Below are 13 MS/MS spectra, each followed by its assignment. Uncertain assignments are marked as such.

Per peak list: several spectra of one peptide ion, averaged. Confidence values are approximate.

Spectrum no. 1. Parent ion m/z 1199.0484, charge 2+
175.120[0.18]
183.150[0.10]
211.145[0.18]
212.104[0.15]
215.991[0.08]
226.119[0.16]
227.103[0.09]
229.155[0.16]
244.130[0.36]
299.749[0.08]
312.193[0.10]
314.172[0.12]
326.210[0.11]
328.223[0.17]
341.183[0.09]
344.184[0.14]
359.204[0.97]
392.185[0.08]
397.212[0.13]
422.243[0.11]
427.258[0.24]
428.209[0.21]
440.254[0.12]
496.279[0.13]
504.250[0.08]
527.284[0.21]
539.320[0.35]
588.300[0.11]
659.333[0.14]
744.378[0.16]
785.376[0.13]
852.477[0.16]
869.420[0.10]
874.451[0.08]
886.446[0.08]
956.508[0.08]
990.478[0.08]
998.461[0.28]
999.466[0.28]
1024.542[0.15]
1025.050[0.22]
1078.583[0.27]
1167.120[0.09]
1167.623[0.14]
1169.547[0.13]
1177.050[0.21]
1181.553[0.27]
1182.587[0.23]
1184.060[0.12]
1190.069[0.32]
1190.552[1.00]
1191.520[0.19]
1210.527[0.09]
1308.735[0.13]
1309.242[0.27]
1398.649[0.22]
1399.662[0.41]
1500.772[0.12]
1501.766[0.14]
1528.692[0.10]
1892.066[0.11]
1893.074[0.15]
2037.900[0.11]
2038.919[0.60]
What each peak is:
y1	175.120
y3	359.204
y7	869.420
y8	998.461
y8 isotope	999.466
b10-H2O	1169.547
parent-NH3++	1190.552
y10	1210.527
b12	1399.662
b13	1528.692
b17	2038.919
Candidates, best first:
* RN(deam)TGTSVHFWPDETFFDSPR	0.90
Modified residues: deamidation on N2

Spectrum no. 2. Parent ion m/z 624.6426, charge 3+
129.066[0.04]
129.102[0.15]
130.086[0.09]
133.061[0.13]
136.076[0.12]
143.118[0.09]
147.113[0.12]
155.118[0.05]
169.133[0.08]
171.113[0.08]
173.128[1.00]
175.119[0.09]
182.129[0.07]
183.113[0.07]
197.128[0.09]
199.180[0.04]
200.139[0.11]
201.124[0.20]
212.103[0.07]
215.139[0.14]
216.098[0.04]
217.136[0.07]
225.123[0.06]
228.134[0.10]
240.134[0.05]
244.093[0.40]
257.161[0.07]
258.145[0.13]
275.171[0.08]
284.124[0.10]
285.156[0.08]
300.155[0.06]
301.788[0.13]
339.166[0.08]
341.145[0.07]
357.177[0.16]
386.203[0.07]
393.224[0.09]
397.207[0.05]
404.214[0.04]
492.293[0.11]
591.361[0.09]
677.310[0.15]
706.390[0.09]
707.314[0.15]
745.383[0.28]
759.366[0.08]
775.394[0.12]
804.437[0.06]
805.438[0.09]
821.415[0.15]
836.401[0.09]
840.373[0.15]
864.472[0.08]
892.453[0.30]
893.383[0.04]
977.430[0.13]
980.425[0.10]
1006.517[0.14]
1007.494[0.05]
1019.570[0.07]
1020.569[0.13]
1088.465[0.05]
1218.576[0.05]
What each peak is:
y1-H2O	129.102
y1-NH3	130.086
immonium Y	136.076
y1	147.113
a2	173.128
b2-H2O	183.113
b2	201.124
int. GPG	212.103
b3-H2O	240.134
y2-H2O	257.161
b3	258.145
y2	275.171
int. PGE	284.124
int. GEL	300.155
int. GPGE	341.145
y3-H2O	386.203
int. PGEL	397.207
y3	404.214
int. LLQH	492.293
y6	677.310
y13++	759.366
y15++	836.401
y7	840.373
y8	977.430
y9-NH3	1088.465
y10	1218.576
Candidates, best first:
* SLGPGELLQHYGTDEQK	0.99
Modified residues: none

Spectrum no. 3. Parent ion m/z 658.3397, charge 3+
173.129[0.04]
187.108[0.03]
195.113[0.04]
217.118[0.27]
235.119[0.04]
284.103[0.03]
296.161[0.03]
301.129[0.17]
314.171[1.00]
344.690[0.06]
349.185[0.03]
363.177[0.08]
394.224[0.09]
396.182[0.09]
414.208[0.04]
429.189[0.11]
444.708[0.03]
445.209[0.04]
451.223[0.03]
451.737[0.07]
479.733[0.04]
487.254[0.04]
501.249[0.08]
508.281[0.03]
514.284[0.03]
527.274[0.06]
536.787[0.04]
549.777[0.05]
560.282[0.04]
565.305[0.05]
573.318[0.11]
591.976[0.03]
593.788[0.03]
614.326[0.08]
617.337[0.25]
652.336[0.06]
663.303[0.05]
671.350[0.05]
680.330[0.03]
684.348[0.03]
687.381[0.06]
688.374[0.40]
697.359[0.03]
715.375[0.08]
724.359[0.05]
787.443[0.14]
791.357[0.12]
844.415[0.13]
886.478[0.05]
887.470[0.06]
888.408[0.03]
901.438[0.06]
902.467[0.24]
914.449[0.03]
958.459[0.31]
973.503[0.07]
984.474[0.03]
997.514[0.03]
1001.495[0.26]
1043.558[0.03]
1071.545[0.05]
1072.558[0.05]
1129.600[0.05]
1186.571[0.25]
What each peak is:
y6++	344.690
b6-H2O++	349.185
y7++	394.224
b3	414.208
b8++	451.223
y8++	451.737
b9++	479.733
y9++	508.281
b10-H2O++	527.274
y10++	536.787
y11++	565.305
b11++	593.788
b5	614.326
y5	617.337
parent-H2O+++	652.336
y6-NH3	671.350
a6	687.381
y6	688.374
b6-H2O	697.359
b6	715.375
y7	787.443
b7	844.415
b8	901.438
y8	902.467
b9	958.459
a10	1043.558
b10	1071.545
b10 isotope	1072.558
y11	1129.600
b11	1186.571
Candidates, best first:
* RQEVTTEGGLDVAGQREK	0.99
Modified residues: none

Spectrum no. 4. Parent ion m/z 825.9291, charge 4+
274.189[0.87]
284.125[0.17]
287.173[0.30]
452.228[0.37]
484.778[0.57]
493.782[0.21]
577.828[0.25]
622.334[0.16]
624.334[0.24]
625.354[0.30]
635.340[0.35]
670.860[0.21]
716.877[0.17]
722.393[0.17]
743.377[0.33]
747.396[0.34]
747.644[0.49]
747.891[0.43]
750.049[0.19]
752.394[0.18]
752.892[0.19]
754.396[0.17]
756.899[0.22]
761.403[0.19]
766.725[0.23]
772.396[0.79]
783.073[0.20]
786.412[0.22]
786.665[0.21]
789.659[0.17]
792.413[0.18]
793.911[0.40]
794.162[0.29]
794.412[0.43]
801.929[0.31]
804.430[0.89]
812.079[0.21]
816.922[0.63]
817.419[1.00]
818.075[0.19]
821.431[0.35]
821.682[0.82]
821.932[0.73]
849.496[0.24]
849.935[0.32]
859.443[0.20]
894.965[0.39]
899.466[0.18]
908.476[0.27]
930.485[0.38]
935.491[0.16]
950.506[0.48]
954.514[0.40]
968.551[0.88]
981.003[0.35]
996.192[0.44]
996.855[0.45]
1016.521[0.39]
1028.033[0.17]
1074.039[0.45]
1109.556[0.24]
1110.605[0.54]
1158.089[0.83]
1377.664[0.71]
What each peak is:
int. PAD	284.125
b5	452.228
b10-H2O++	484.778
b10++	493.782
b12++	577.828
b7	622.334
y12++	624.334
y6	625.354
b13++	635.340
b14++	670.860
y14++	716.877
b16-H2O++	747.891
b24+++	750.049
y15++	752.394
y15++ isotope	752.892
y7	754.396
b16++	756.899
y24+++	772.396
b25+++	783.073
y32++++	786.412
y32++++ isotope	786.665
b17++	792.413
y16++	801.929
b26+++	812.079
y25+++	818.075
parent-H2O++++	821.431
parent-NH3++++	821.682
parent-NH3++++ isotope	821.932
b9	849.496
b18++	849.935
y17++	859.443
y18++	894.965
b19++	899.466
y19++	930.485
y29+++	950.506
y9	954.514
b10-H2O	968.551
y20++	981.003
y30+++	996.192
y21++	1016.521
y22++	1074.039
y23++	1109.556
y11	1110.605
y24++	1158.089
Candidates, best first:
* SAGVHGLVKHPADATAADVAANHGVSLEGHAGRK	0.99
Modified residues: none

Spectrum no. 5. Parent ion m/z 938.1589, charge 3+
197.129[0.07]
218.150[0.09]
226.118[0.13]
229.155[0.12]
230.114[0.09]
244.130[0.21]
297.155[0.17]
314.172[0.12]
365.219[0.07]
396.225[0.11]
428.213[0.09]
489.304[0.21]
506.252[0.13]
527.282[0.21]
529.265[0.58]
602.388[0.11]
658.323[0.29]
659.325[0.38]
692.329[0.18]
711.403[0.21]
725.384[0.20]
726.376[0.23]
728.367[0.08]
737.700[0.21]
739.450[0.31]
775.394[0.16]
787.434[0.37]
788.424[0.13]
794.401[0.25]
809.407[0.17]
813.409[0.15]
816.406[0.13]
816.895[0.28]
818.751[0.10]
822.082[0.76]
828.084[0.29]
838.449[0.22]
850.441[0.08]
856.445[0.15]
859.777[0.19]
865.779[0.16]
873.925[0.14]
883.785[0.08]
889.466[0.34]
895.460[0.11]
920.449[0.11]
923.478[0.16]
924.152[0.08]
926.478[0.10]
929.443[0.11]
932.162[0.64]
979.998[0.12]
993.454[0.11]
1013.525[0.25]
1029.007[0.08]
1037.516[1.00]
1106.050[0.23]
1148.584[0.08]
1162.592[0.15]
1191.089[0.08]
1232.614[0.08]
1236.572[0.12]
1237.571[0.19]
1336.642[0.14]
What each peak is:
y2	218.150
y5	489.304
y6	602.388
y13-NH3++	725.384
y7	739.450
b7	787.434
b7 isotope	788.424
b15++	809.407
b16++	873.925
parent-H2O+++	932.162
b18++	979.998
y19++	1013.525
b19-NH3++	1029.007
b19++	1037.516
b20++	1106.050
b21++	1162.592
b22++	1191.089
b23-H2O++	1232.614
Candidates, best first:
* RTLTISDNGVGMTRDEVIDHLGTIAK	0.90
Modified residues: none

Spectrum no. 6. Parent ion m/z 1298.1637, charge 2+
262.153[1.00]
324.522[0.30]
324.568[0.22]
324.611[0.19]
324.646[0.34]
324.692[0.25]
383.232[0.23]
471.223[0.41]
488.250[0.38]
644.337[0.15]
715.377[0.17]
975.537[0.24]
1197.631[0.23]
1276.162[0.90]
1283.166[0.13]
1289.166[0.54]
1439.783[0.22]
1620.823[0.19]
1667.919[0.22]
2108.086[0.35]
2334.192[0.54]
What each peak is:
y2	262.153
b5	471.223
y4	488.250
y6	644.337
y7	715.377
y9	975.537
y22++	1197.631
parent-H2O++	1289.166
y13-NH3	1439.783
b15	1620.823
b20	2108.086
b22	2334.192
Candidates, best first:
* SNPATYTGVFTPVRELFAGVPESR	0.90
Modified residues: none

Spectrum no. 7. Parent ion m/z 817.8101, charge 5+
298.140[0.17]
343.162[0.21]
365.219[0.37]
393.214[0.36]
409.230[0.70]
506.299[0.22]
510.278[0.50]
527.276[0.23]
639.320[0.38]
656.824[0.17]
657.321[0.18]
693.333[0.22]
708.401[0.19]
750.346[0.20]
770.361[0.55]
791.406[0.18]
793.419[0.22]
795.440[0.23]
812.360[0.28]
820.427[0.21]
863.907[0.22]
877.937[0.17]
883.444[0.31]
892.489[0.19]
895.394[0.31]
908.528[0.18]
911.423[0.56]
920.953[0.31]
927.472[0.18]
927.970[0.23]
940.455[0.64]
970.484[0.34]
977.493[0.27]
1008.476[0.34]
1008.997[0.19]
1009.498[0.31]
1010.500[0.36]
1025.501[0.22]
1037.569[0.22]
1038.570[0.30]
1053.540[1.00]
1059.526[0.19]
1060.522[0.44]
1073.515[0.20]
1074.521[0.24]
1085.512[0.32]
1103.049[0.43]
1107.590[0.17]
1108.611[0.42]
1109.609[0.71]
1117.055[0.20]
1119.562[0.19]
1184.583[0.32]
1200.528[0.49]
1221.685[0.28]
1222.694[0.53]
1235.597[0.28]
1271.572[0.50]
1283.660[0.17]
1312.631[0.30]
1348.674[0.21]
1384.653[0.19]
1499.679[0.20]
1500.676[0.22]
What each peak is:
int. NLD	343.162
b10++	527.276
b12++	656.824
b12++ isotope	657.321
b8-H2O	793.419
b9	940.455
b10	1053.540
y19++	1103.049
b11	1184.583
b12	1312.631
Candidates, best first:
* SLIAGHMTEIMQLLNLDLADDSLMETPHRIAKMYVD	0.60
* anything else	0.40

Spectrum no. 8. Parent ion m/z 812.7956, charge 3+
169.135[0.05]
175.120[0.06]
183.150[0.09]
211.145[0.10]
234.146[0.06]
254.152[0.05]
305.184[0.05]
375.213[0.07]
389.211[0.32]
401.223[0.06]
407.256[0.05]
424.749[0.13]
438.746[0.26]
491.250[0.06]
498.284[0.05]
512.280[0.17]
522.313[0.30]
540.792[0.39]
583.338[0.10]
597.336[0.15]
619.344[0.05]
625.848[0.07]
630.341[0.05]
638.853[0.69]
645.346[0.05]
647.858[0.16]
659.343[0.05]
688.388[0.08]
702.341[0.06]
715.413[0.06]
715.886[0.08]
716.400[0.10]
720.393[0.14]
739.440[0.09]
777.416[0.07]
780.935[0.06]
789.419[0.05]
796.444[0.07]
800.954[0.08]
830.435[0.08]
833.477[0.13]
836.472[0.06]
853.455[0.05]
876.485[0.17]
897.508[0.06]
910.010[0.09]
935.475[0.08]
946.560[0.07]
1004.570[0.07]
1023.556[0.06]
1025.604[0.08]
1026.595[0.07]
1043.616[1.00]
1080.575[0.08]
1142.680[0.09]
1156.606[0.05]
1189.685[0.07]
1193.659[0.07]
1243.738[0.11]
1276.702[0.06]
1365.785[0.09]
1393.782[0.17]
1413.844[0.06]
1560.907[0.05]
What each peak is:
int. PL-CO	183.150
int. PL	211.145
y3	305.184
b6++	389.211
b3	407.256
b7++	438.746
y5	491.250
b8++	512.280
y10++	522.313
b9++	540.792
b10++	597.336
y6	619.344
b11-H2O++	638.853
b11++	647.858
b12-H2O++	688.388
y7	720.393
b6	777.416
y8	833.477
b7	876.485
y9	946.560
b8	1023.556
y10-H2O	1025.604
y10-NH3	1026.595
y10	1043.616
b9	1080.575
y11	1142.680
b10	1193.659
y12	1243.738
b11-H2O	1276.702
a12	1365.785
b12	1393.782
y14	1413.844
y15	1560.907
Candidates, best first:
* RLHQNQVFGLTVPLITKADGTK	0.99
Modified residues: none

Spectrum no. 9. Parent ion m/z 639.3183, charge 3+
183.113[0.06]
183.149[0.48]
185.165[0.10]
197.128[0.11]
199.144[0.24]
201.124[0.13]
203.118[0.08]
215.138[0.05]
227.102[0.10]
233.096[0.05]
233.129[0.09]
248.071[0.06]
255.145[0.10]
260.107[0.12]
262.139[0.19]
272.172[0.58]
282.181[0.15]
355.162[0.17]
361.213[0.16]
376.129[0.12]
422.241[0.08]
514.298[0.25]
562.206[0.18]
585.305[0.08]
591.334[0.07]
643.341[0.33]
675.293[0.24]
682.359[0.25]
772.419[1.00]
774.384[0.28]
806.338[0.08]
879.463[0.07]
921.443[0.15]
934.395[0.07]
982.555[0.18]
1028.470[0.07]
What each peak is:
y2-NH3	201.124
b2	248.071
int. PEQ	355.162
b3	376.129
b4	562.206
b5	675.293
y7	772.419
b6	806.338
b7	934.395
y9	982.555
Candidates, best first:
* SC(cam)QWIMQPIPEQLSAK	0.90
Modified residues: carbamidomethylation on C2

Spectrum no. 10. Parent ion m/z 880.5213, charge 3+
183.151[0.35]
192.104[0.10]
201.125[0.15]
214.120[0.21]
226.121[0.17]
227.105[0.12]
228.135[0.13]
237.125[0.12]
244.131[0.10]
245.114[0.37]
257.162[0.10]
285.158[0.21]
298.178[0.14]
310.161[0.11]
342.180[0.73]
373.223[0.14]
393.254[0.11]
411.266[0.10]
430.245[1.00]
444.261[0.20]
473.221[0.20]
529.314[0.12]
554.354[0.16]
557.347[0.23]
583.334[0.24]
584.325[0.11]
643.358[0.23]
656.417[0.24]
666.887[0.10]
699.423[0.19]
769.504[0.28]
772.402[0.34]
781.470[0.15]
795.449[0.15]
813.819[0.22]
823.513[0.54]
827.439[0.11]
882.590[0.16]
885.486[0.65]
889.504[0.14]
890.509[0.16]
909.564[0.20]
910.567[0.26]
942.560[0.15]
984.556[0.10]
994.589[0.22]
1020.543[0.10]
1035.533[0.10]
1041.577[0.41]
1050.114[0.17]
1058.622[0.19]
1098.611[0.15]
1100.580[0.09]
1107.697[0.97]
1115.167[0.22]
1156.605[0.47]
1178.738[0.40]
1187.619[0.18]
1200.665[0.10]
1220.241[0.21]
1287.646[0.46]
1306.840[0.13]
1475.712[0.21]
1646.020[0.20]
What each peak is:
b2	201.125
y4-NH3++	214.120
b3	298.178
y3	373.223
b4-H2O	393.254
b4	411.266
y4	444.261
y10++	554.354
y5	557.347
y6	656.417
y7	769.504
y21+++	781.470
y22+++	813.819
y15++	823.513
y8	882.590
y19-NH3++	1050.114
y19++	1058.622
y10	1107.697
y20++	1115.167
y11	1178.738
y22++	1220.241
y12	1306.840
y15	1646.020
Candidates, best first:
* SLPLLQNLDPELKAPQILVLAPTR	0.99
Modified residues: none

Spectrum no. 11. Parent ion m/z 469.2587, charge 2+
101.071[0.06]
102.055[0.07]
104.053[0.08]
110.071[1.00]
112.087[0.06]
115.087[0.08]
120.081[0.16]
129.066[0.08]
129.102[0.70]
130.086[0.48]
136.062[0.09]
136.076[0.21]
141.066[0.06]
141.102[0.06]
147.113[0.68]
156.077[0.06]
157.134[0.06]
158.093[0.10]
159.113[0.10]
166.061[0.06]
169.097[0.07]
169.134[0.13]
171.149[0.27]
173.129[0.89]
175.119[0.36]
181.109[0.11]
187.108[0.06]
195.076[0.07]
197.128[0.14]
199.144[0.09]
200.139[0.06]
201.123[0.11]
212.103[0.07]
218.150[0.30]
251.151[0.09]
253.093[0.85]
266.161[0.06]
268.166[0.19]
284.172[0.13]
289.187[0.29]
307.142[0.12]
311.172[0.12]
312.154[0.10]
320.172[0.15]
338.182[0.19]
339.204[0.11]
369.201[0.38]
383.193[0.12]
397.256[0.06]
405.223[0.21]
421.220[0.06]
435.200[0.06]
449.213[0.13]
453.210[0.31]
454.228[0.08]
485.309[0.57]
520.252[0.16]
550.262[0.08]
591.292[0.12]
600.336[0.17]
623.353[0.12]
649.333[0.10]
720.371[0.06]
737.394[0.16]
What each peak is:
immonium H	110.071
y1-H2O	129.102
y1-NH3	130.086
y1	147.113
int. PV-CO	169.134
a2	173.129
int. PV	197.128
y2-H2O	200.139
b2	201.123
y2	218.150
int. IH	251.151
int. HD	253.093
int. PVA	268.166
y3	289.187
int. DPV	312.154
b3-H2O	320.172
b3	338.182
int. PVAA	339.204
y7++	369.201
int. DPVA	383.193
b4-H2O	435.200
int. HDPV	449.213
b4	453.210
y5	485.309
b5	550.262
y6	600.336
b6	649.333
b7	720.371
y7	737.394
Candidates, best first:
* SIHDPVAAK	0.99
Modified residues: none

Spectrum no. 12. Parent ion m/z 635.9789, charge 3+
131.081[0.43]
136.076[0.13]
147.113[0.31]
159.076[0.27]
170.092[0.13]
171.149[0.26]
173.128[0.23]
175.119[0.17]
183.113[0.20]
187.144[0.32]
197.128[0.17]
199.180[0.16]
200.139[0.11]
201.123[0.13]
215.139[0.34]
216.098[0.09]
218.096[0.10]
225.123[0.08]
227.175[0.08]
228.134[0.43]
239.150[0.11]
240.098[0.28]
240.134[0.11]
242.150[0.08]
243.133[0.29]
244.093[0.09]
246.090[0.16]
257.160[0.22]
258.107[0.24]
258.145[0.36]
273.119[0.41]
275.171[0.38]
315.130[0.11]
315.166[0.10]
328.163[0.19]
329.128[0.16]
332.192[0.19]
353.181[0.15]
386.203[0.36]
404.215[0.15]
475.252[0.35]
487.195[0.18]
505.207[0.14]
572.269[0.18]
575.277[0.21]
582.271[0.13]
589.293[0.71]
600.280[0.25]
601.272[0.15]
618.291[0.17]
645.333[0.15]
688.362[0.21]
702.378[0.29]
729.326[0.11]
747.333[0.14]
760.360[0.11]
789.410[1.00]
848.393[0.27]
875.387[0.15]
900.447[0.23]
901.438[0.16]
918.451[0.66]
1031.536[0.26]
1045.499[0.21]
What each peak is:
a2	131.081
y1	147.113
b2	159.076
int. SL-CO	173.128
int. SL-H2O	183.113
int. TL-CO	187.144
int. TL-H2O	197.128
int. LN-CO	200.139
int. SL	201.123
int. TL	215.139
int. NM-CO	218.096
int. LE-H2O	225.123
int. LN	228.134
int. EQ-H2O	240.098
int. QL	242.150
int. LE	243.133
int. NM	246.090
y2-H2O	257.160
int. EQ	258.107
y2-NH3	258.145
b3	273.119
y2	275.171
int. NAE	315.130
int. SLN	315.166
y3-H2O	386.203
y3	404.215
y4	475.252
b5-H2O	487.195
b5	505.207
y5-NH3	572.269
y5	589.293
b6-H2O	600.280
b6	618.291
y6	702.378
b7-H2O	729.326
b7	747.333
y7	789.410
b8	875.387
y8-H2O	900.447
y8-H2O isotope	901.438
y8	918.451
y9	1031.536
Candidates, best first:
* SANMTLEQLESLNAEQK	0.99
Modified residues: none

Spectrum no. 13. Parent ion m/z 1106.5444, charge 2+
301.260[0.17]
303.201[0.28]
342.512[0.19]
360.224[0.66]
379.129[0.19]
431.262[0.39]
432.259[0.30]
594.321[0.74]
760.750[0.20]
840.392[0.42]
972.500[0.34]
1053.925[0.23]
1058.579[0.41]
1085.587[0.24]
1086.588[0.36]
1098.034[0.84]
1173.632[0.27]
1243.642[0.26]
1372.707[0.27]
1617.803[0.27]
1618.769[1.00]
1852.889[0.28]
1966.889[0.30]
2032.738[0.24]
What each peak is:
y3	303.201
y4	360.224
y5	431.262
y6	594.321
y8	840.392
a9	1058.579
b9	1086.588
parent-NH3++	1098.034
b10	1173.632
b12	1372.707
b14	1618.769
b16	1852.889
b18	1966.889
Candidates, best first:
* RFN(deam)VNNNIISAQMDYAGGVK	0.35
* RFNVNN(deam)NIISAQMDYAGGVK	0.15
* RFNVN(deam)NNIISAQMDYAGGVK	0.15
* RFNVNNN(deam)IISAQMDYAGGVK	0.10
* anything else	0.25

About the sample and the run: This sample is of Escherichia coli origin. Fragmented using HCD.